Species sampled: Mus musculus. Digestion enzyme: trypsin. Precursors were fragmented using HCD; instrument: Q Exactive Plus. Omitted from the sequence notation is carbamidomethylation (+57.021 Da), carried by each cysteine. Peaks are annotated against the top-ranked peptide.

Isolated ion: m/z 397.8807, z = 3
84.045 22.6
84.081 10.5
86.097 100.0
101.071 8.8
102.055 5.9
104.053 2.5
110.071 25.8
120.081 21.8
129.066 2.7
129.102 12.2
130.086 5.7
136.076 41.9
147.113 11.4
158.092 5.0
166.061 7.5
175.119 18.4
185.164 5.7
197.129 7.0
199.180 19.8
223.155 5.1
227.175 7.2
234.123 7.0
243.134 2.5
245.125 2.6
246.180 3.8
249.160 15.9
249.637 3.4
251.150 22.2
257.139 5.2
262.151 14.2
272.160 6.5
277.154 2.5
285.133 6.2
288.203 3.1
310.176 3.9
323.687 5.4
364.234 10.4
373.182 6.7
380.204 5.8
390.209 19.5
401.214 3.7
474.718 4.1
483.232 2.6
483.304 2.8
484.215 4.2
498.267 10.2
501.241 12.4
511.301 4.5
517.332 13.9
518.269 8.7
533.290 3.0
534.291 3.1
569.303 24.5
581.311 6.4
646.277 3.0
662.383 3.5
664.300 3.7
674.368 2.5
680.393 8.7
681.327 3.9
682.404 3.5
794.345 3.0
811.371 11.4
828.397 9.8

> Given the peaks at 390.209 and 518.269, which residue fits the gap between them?
Spacing 128.060 -> glutamine (Q), residue mass 128.059.

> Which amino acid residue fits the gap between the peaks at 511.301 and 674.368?
The gap amounts to 163.067; the matching residue is tyrosine (Y) at residue mass 163.063.

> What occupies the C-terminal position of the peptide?
Arginine (R).

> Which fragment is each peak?
84.045 [Imm-Q-NH3], 86.097 [Imm-L/I], 101.071 [Imm-Q], 110.071 [Imm-H], 120.081 [Imm-F], 136.076 [Imm-Y], 158.092 [y1-NH3], 175.119 [y1], 199.180 [a2], 223.155 [LH-CO internal], 227.175 [b2], 245.125 [y2-NH3], 251.150 [LH internal], 257.139 [HF-CO internal], 262.151 [y2], 285.133 [HF internal], 364.234 [b3], 373.182 [y3-NH3], 390.209 [y3], 474.718 [y7-NH3 2+], 483.232 [y7 2+], 483.304 [a4], 501.241 [y4-NH3], 511.301 [b4], 518.269 [y4], 664.300 [y5-NH3], 674.368 [b5], 681.327 [y5], 811.371 [y6-NH3], 828.397 [y6]

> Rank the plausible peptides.
LLHFYQQSR
Confidence: high